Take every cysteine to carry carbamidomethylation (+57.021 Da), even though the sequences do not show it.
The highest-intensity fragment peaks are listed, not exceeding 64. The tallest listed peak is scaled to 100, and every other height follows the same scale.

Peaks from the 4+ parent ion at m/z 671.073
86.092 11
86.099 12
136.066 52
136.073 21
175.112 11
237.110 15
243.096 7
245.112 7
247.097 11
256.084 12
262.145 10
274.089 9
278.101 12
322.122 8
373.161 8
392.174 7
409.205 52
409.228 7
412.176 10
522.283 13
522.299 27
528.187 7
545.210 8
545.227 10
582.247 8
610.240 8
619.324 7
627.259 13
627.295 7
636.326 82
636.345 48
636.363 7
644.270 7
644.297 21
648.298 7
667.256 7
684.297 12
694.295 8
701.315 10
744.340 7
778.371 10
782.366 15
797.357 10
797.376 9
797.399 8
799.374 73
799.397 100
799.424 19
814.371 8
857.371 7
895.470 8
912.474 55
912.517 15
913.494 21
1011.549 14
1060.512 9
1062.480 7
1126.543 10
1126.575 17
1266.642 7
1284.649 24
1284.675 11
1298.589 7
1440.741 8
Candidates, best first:
1) STQNNVGLYTYGVGTDVLYNIFSR [90%]
PTMs: none | Elemental formula: C120H181N31O39 | Cleavages seen: 13 of 23 | Precursor neutral mass: 2680.263 Da | Residues the ladder does not order: S1-N5, L8-Y11, G14-T15, I21-F22, S23-R24
Peak assignments: 136.073 = Y immonium, 262.145 = y2, 522.299 = y4, 545.227 = b5, 619.324 = y5-NH3, 627.259 = b6-NH3, 636.345 = y5, 644.297 = b6, 684.297 = b7-NH3, 701.315 = b7, 782.366 = y6-NH3, 797.376 = b8-NH3, 799.397 = y6, 895.470 = y7-NH3, 912.474 = y7, 1011.549 = y8, 1060.512 = b10-H2O, 1126.575 = y9, 1266.642 = y11-H2O, 1284.649 = y11, 1298.589 = b12, 1440.741 = y13

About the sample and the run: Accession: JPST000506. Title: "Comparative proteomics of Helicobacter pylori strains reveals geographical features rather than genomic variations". The sample: organism: Helicobacter pylori. Digest: trypsin.